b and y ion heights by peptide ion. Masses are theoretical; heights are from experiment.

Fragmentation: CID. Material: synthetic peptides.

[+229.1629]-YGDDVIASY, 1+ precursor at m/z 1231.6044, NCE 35
393.234	4	b1
450.255	2	b2
565.282	40	b3
680.309	100	b4
779.377	64	b5
892.461	94	b6
963.498	79	b7
1050.531	47	b8

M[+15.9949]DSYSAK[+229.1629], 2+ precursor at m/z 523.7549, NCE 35
263.070	38	b2
349.208	5	y4^2
350.102	20	b3
376.276	74	y1
392.724	6	y5^2
447.313	69	y2
450.237	2	y6^2
513.165	26	b4
534.345	100	y3
600.197	12	b5
671.234	6	b6
697.408	32	y4
784.440	16	y5

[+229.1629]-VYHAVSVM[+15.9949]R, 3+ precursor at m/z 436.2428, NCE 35
175.119	6	y1
304.165	1	y5^2
315.184	100	b3^2
322.154	3	y2
329.239	2	b1
339.684	2	y6^2
350.703	75	b4^2
400.237	30	b5^2
408.213	9	y7^2
421.223	15	y3
443.753	17	b6^2
489.745	2	y8^2
492.302	30	b2
493.287	7	b7^2
508.255	43	y4
566.805	5	b8^2
607.323	35	y5
629.361	14	b3
678.360	20	y6
700.398	3	b4

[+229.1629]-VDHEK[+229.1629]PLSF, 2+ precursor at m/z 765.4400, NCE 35
253.118	1	y2
329.239	14	b1
444.266	100	b2
463.255	7	y4
475.281	2	y6^2
534.316	68	b5^2
543.811	4	y7^2
581.324	16	b3
582.843	14	b6^2
601.324	5	y8^2
639.385	54	b7^2
682.901	36	b8^2
710.367	34	b4
820.513	36	y5
949.556	15	y6
1067.625	16	b5
1086.615	90	y7
1201.641	20	y8

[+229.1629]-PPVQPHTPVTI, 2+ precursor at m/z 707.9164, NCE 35
233.150	5	y2
332.218	1	y3
429.271	43	y4
443.261	13	b6^2
493.785	50	b7^2
496.282	1	y9^2
523.344	6	b3
530.318	10	y5
542.311	4	b8^2
544.809	2	y10^2
591.845	75	b9^2
642.369	76	b10^2
651.403	71	b4
667.377	5	y6
748.456	1	b5
764.430	13	y7
885.514	25	b6
892.489	1	y8
986.562	100	b7
1088.610	1	y10

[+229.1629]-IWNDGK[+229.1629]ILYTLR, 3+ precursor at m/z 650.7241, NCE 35
343.254	5	b1
529.334	1	b2
552.314	2	y4
586.845	7	b6^2
596.884	100	y8^2
643.377	7	b3
665.398	2	y5
699.929	8	b8^2
711.419	3	y10^2
758.403	37	b4
778.482	2	y6
781.461	7	b9^2
804.459	22	y11^2
831.985	10	b10^2
888.527	10	b11^2

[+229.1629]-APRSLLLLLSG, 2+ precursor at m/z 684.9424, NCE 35
276.155	1	y3
301.207	3	b1
377.742	1	b5^2
434.284	4	b6^2
490.826	17	b7^2
547.368	71	b8^2
554.361	2	b3
603.910	100	b9^2
641.393	5	b4
647.426	58	b10^2
754.477	1	b5
867.561	4	b6
980.645	9	b7
1068.678	8	y10
1093.729	15	b8
1206.814	3	b9

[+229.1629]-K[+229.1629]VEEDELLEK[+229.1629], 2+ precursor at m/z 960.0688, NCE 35
376.276	30	y1
488.282	2	y6^2
505.318	26	y2
530.308	3	b5^2
587.428	39	b1
594.829	3	b6^2
618.402	21	y3
651.371	8	b7^2
686.497	15	b2
707.913	4	b8^2
731.486	26	y4
772.435	13	b9^2
815.539	25	b3
860.529	85	y5
944.582	22	b4
975.556	16	y6
1059.609	100	b5
1104.599	17	y7
1188.651	20	b6
1233.641	16	y8
1301.735	20	b7
1332.710	24	y9
1414.819	23	b8
1543.862	40	b9

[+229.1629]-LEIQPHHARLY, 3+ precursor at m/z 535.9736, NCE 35
182.081	3	y1
295.165	2	y2
330.185	24	y5^2
343.254	4	b1
398.714	7	y6^2
447.241	54	y7^2
451.266	52	y3
472.297	39	b2
474.279	18	b6^2
511.270	6	y8^2
522.303	42	y4
542.809	4	b7^2
567.812	11	y9^2
578.327	6	b8^2
585.381	33	b3
632.333	2	y10^2
656.378	6	b9^2
659.362	84	y5
712.920	18	b10^2
713.440	100	b4
796.421	12	y6
810.492	2	b5
893.474	32	y7
947.551	10	b6

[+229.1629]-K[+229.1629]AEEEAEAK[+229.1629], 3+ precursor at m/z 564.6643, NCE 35
188.642	1	y1^2
288.681	2	y3^2
294.218	6	b1^2
329.736	8	b2^2
376.276	24	y1
394.258	40	b3^2
447.313	43	y2
453.243	1	y6^2
458.779	40	b4^2
517.764	2	y7^2
523.300	100	b5^2
553.282	8	y8^2
576.355	18	y3
587.428	3	b1
623.340	53	b7^2
647.393	29	y4
658.465	17	b2
776.435	17	y5
787.508	4	b3
905.478	11	y6
916.550	4	b4
1034.520	3	y7
1045.593	4	b5
1105.557	4	y8
1116.630	2	b6
1245.673	4	b7
1316.710	1	b8

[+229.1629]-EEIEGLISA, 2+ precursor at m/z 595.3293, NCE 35
177.087	6	y2
290.171	15	y3
601.339	6	b3
730.382	6	b4
787.404	12	b5
900.488	100	b6
1013.572	53	b7

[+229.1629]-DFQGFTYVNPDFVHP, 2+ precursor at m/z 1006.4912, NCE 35
345.197	6	b1
413.198	2	y7^2
492.266	2	b2
499.266	4	y4
594.788	3	y10^2
614.293	3	y5
620.324	5	b3
668.322	1	y11^2
677.346	4	b4
696.833	2	y12^2
711.346	8	y6
760.862	3	y13^2
824.414	10	b5
825.389	13	y7
834.396	3	y14^2
924.457	13	y8
925.462	14	b6
948.960	100	b14^2
1087.521	2	y9
1088.525	11	b7
1187.593	29	b8
1188.568	15	y10
1301.636	38	b9
1335.637	1	y11
1392.658	3	y12
1398.689	4	b10
1513.716	12	b11
1660.785	6	b12
1667.785	4	y14
1759.853	38	b13

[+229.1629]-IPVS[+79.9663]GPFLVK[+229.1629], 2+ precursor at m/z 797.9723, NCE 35
343.254	100	b1
376.276	15	y1
475.344	6	y2
539.375	4	b3
578.322	34	y8^2
588.428	3	y3
626.849	6	y9^2
706.374	2	b4
735.497	5	y4
763.395	2	b5
832.549	5	y5
889.571	35	y6
1007.516	1	b7
1056.569	3	y7
1120.600	2	b8
1155.638	30	y8
1219.669	5	b9
1252.690	22	y9